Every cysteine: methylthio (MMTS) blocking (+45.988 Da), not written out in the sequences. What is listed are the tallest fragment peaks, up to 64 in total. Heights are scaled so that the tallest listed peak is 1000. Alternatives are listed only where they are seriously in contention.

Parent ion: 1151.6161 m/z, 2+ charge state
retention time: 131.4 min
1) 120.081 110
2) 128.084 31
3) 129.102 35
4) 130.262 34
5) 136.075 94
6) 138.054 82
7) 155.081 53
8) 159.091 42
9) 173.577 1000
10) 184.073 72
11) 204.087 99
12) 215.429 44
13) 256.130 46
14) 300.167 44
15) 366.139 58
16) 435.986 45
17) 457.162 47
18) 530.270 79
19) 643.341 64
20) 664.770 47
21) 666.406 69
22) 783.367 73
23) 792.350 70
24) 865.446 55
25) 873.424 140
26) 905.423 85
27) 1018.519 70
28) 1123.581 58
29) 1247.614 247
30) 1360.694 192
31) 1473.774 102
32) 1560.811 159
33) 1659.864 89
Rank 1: LGVMELVSLLTQIIEETEER
P(correct): 90%
Also possible: -
Modifications: none
Formula: C100H172N24O35S
Calculated monoisotopic mass: 2301.2138 Da
Mass error: +1.7 ppm
Explained intensity: 33%
Bonds covered: 9 of 19
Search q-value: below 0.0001
Source protein: Epiplakin (Eppk1, Q8R0W0)
Annotated peaks: 530.270 = b5; 643.341 = b6; 792.350 = y6; 905.423 = y7; 1018.519 = y8; 1247.614 = y10; 1360.694 = y11; 1473.774 = y12; 1560.811 = y13; 1659.864 = y14

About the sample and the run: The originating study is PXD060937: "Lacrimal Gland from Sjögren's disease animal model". Organism(s): Mus musculus. Sample details: material: lacrimal gland; strain: BALB/c; health: healthy control; time: 38 weeks of age; extract: urea lysate, S-Trap tryptic digest. Cleaved with trypsin. Tandem mass spectra were obtained on Orbitrap Fusion ETD by means of HCD fragmentation.